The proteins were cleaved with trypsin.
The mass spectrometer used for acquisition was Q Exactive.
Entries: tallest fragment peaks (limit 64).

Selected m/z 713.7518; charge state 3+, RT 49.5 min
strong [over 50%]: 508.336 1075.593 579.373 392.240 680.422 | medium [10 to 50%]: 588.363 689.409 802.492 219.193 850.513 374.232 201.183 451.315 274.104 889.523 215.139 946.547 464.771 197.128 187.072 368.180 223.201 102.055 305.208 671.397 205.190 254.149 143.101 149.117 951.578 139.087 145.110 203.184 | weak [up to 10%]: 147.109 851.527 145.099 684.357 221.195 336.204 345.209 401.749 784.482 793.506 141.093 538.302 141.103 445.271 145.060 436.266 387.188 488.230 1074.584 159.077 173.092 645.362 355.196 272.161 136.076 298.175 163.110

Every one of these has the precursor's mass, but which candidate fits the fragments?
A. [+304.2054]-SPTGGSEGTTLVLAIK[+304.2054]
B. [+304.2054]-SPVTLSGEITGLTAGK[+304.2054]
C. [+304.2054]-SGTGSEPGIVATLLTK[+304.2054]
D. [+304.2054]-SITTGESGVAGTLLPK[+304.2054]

Option: B; peptide: [+304.2054]-SPVTLSGEITGLTAGK[+304.2054]. Ion types: b and y; matched: 2 for A, 13 for B, 2 for C and 2 for D.

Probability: 99%
Marked peaks: 451.315 (y1); 508.336 (y2); 579.373 (y3); 680.422 (y4); 793.506 (y5); 951.578 (y7); 392.240 (b1); 588.363 (b3); 689.409 (b4); 802.492 (b5); 889.523 (b6); 946.547 (b7); 1075.593 (b8); 671.397 (b4-H2O); 784.482 (b5-H2O); 145.060 (int(SG)); 159.077 (int(TG)); 173.092 (int(TA)); 187.072 (int(GE)); 197.128 (int(PV)); 215.139 (int(TL)); 254.149 (int(ITG-H2O)); 272.161 (int(ITG)); 274.104 (int(SGE)); 298.175 (int(PVT)); 387.188 (int(LSGE)); 102.055 (Imm-E); 305.208 (intact tag)